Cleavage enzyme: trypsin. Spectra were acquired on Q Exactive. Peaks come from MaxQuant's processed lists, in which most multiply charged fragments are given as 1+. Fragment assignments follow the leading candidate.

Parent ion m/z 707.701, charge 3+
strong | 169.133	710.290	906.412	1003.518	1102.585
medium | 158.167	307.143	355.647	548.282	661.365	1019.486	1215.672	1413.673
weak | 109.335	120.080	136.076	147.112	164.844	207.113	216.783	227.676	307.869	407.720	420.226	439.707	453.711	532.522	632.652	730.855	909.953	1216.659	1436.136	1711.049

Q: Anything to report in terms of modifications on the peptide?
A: Yes - carbamidomethylation on C5 and carbamidomethylation on C16.

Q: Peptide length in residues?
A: Its length is 17 residues.

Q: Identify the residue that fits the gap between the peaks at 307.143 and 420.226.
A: Gap: 113.083 | Match: leucine or isoleucine (L/I) | Residue mass: 113.084

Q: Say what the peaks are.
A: 710.29 is b5 | 906.41 is b7 | 1003.52 is y8 | 1102.59 is y9 | 661.37 is y5 | 355.65 is b5^2 | 1019.49 is b8 | 1215.67 is y10 | 307.14 is y2 | 548.28 is y4 | 420.23 is y3 | 453.71 is b7^2 | 147.11 is y1 | 730.86 is b12^2 | 909.95 is y15-17^2 | 136.08 is imm. Y

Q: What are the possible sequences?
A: RETYC(cam)PVIVDNLIQLC(cam)K
Confidence: 0.99

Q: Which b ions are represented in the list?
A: b5, b7, b8 and b12.

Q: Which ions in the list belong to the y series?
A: y1, y2, y3, y4, y5, y8, y9 and y10.